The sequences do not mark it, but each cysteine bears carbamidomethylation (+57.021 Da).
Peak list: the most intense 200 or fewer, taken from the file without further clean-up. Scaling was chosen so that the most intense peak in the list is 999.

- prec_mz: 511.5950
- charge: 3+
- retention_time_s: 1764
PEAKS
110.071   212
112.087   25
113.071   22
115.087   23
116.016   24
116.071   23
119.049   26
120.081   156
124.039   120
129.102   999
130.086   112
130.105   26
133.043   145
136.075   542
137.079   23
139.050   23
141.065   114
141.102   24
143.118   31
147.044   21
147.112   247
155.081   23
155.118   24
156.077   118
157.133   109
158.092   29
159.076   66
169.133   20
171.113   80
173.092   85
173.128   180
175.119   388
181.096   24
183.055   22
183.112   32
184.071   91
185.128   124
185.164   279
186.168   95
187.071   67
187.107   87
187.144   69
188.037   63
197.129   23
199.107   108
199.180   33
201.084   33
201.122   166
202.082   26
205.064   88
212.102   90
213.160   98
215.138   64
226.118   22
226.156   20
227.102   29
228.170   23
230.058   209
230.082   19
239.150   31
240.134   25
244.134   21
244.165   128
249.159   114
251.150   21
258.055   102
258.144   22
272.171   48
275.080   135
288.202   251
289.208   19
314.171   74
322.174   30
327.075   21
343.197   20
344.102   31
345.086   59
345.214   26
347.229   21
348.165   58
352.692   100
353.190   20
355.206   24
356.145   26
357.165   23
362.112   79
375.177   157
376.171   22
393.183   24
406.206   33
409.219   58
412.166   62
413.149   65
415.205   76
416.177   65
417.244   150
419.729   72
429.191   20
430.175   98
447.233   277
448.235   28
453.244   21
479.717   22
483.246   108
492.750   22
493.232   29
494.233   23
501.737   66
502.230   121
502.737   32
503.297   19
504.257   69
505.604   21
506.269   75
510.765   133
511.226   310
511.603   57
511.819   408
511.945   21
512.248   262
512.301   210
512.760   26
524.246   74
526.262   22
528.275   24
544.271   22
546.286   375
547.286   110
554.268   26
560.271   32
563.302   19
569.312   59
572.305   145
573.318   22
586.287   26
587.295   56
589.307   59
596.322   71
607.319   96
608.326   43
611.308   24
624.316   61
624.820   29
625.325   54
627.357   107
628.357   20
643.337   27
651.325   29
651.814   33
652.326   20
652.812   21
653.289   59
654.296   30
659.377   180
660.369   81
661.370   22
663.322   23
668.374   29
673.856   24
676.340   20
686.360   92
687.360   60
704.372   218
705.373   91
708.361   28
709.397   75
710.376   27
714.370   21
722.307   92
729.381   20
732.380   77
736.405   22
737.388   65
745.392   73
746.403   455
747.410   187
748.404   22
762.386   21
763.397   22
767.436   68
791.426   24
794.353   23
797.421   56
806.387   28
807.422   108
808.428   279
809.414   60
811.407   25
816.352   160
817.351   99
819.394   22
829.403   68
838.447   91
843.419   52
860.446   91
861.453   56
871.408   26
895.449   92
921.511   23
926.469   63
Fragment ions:
m/z 175.12: y1 +R
m/z 393.18: y2 +W[+31.9898]
m/z 506.27: y3 +L
m/z 607.32: y4 +T
m/z 704.37: y5 +P
m/z 352.69: y5(2+)
m/z 819.39: y6 +D
m/z 560.27: y9(2+) +GDK
m/z 624.32: y10(2+) +K
m/z 673.86: y11(2+) +V
m/z 187.07: b2 +AD
m/z 586.29: b6
m/z 714.37: b7 +K
m/z 829.40: b8 +D
m/z 415.21: b8(2+)
m/z 158.09: y1-NH3
m/z 375.18: y2-H2O
m/z 589.31: y4-H2O
m/z 686.36: y5-H2O
m/z 199.11: b4-NH3(2+)
m/z 453.24: b5-H2O
m/z 159.08: a2
m/z 258.14: a3
m/z 112.09: immonium R-NH3
m/z 353.19: y5(2+) isotope
m/z 608.33: y4 isotope
m/z 624.82: y10(2+) isotope
m/z 687.36: y5-H2O isotope
m/z 705.37: y5 isotope
First choice: ADVKGDKDPTLW[+31.9898]R
Conf.: 40%
Observed mass: 1531.763 Da

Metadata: Species sampled: Nasonia vitripennis. Proteins were cut into peptides with trypsin. What were the spectra measured on? Q Exactive HF.